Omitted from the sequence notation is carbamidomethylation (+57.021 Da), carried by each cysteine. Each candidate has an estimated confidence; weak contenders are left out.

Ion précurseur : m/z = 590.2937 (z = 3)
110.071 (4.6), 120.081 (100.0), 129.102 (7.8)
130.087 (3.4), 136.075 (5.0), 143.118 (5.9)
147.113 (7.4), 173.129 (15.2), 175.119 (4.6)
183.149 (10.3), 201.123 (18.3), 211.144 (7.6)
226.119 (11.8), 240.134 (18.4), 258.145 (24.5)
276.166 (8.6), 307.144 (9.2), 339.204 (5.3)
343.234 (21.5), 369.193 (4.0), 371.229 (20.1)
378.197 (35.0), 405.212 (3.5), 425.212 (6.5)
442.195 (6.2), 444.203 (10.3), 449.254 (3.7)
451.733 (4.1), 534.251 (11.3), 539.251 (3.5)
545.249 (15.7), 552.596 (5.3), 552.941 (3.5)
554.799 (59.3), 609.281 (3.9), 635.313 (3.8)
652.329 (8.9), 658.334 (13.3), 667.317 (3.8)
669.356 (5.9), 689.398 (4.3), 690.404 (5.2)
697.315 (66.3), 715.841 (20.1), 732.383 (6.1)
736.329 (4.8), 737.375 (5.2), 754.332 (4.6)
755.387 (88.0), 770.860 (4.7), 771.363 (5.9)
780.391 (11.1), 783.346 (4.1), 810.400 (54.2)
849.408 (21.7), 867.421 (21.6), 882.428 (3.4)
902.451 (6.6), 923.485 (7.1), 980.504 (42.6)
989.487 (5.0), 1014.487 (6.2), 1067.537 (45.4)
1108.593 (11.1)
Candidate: LPQPTDQSFPLTHCK (secure)
Mods: only the fixed ones | Chemical formula: C78H121N21O24S | Mass error: -1.2 ppm | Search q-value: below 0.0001 | Precursor neutral mass: 1767.859 Da
Peak assignments: Imm-F (120.081) | y6 (755.387) | y6++ (378.197) | b8-H2O (849.408) | b8 (867.421) | y12++ (715.841) | y4 (545.249) | y5 (658.334) | int. PQ (226.119) | b7 (780.391) | y3 (444.203) | a2 (183.149) | y2 (307.144) | b6 (652.329) | y1-H2O (129.102) | b2 (211.144) | y1 (147.113) | y7 (902.451) | b9 (1014.487) | int. QPTD (442.195) | y13-NH3++ (771.363) | b3 (339.204) | y14+++ (552.596) | y6-H2O (737.375) | y8 (989.487) | y13-H2O++ (770.860) | Imm-H (110.071) | y7++ (451.733) | y6-H2O++ (369.193) | int. PLTHC (609.281) | y11++ (667.317) | int. PLTH (449.254) | y1-NH3 (130.087)
Looks chimeric with: ISGLIYEETR [z=2] - y1 (175.119) | b2 (201.123) | b3 (258.145) | y2 (276.166) | b4 (371.229) | y3 (405.212) | y4 (534.251) | y5 (697.315) | y6 (810.400) | y7 (923.485) | y8 (980.504) | y9 (1067.537)

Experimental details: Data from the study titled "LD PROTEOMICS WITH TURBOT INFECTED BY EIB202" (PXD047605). The sample was taken from Scophthalmus maximus. Sample details: material: liver lipid droplets; time: 48 hours post-injection; treatment: PBS injection (control). Digested with trypsin. Setup: Q Exactive HF, HCD.